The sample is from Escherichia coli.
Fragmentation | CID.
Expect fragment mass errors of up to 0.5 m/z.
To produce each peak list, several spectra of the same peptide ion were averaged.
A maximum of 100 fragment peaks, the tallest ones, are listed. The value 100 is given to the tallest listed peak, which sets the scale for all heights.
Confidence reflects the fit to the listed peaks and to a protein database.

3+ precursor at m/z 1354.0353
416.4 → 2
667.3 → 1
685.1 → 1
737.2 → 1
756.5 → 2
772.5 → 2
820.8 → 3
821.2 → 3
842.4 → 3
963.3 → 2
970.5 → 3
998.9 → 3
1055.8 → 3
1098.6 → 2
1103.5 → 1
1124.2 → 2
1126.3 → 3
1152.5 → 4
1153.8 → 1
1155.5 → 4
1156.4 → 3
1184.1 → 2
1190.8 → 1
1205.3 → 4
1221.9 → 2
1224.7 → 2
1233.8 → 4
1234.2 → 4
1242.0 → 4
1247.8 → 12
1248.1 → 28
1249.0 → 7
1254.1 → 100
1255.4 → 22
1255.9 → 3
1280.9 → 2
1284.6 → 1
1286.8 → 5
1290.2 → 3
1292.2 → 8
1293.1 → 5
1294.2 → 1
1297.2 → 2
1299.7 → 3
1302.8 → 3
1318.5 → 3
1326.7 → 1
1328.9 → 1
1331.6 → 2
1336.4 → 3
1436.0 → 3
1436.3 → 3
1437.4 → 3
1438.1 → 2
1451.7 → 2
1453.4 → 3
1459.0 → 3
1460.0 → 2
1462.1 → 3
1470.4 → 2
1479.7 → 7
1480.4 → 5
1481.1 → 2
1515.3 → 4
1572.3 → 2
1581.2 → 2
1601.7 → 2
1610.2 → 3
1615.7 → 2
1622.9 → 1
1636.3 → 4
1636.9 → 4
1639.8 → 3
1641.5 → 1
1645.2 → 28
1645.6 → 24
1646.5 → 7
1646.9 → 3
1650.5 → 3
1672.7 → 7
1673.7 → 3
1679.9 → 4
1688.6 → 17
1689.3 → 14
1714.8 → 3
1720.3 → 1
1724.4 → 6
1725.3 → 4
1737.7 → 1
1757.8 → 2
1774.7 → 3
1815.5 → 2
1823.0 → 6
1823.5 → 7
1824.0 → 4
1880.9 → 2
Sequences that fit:
1. SVDPNTASPYASYLQYGHIAGIDEILEGKKPITDLGVK | very high
Mods: none; Calculated monoisotopic mass: 4059.0841 Da; Matched intensity: 37%; Bond coverage: 10 of 37; Residues whose order the peaks leave open: S1-V2, P4-N5, T6-A7, P9-S12, Y13-Q15, Y16-E27, G28-K29, P31-K38
What each peak is:
b8	772.5
y8	842.4
y9	970.5
y23 2+	1233.8
y35-H2O 3+ or b35-NH3 3+	1247.8
y35 3+	1254.1
y36 3+	1292.2
y26 2+	1436.0
b27 2+	1453.4
y30 2+	1645.2
y31 2+	1688.6
y33 2+	1774.7